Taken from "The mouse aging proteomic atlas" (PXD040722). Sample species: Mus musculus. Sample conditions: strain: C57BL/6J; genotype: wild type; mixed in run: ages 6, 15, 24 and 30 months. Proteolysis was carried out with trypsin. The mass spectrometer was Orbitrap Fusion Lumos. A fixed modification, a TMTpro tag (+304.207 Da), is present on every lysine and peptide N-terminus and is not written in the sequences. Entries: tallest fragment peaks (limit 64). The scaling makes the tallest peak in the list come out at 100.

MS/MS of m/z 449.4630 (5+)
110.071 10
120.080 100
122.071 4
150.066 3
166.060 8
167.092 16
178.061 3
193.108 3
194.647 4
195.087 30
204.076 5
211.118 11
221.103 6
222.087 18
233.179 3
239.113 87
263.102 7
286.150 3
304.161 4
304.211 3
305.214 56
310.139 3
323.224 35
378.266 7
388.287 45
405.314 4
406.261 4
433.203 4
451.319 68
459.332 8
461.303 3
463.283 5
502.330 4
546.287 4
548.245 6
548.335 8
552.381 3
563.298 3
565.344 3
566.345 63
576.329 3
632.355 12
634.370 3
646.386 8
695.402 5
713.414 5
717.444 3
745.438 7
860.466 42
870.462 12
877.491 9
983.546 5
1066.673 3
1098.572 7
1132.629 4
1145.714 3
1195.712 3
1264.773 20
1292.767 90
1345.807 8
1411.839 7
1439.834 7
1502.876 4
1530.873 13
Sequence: THPETLDKFDK
Conf.: confident, 99%
PTMs: only the fixed ones
Molecular formula: C83[13C]21H166N18[15N]6O29
Theoretical neutral mass: 2242.2779 Da
Precursor mass error: +0.3 ppm
Matched intensity: 39%
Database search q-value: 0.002
Protein: Myoglobin (Mb, P04247)
Position in protein: 36-46
Taxon: Mus musculus
Precursor neutral mass: 2242.279 Da
Ion assignments:
ion	m/z
Imm-H	110.071
Imm-F	120.080
cleaved tag	305.214
a1	378.266
b1	406.261
y1	451.319
y2-H2O	548.335
y2	566.345
y3-H2O	695.402
y3	713.414
b5	870.462
b6	983.546
b7	1098.572
y4	1145.714
a8	1502.876
b8	1530.873